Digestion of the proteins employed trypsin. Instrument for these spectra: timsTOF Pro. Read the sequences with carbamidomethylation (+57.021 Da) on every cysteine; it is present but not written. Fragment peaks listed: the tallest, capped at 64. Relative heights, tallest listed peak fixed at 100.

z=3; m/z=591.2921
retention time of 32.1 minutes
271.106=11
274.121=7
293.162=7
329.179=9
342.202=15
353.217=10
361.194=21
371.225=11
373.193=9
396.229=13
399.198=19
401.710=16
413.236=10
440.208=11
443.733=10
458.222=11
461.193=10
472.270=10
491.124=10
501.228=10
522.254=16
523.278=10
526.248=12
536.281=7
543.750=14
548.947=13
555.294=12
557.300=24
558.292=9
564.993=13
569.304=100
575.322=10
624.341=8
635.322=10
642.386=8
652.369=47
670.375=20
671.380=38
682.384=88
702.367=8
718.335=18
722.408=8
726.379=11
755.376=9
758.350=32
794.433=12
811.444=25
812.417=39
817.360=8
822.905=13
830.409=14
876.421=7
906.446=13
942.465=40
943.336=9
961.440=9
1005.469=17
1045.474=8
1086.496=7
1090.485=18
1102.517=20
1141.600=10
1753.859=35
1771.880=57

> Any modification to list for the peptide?
Modifications to report: none.

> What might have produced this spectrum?
EKAEVLCMELGIHDK
Conf.: secure

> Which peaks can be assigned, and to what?
| m/z | ion |
|---|---|
| 274.121 | int(LC) |
| 329.179 | b3 |
| 342.202 | int(EVL) |
| 399.198 | y3 |
| 413.236 | int(AEVL) |
| 440.208 | b4-H2O |
| 458.222 | b4 |
| 557.300 | b5 |
| 569.304 | y5 |
| 652.369 | b6-H2O |
| 670.375 | b6 |
| 682.384 | y6 |
| 811.444 | y7 |
| 830.409 | b7 |
| 942.465 | y8 |
| 961.440 | b8 |
| 1090.485 | b9 |
| 1102.517 | y9 |

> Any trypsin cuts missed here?
1 (after K2).

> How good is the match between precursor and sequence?
By calculation the m/z is 591.2954, which means an error of -5.6 ppm.

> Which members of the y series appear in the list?
y3, y5, y6, y7, y8 and y9.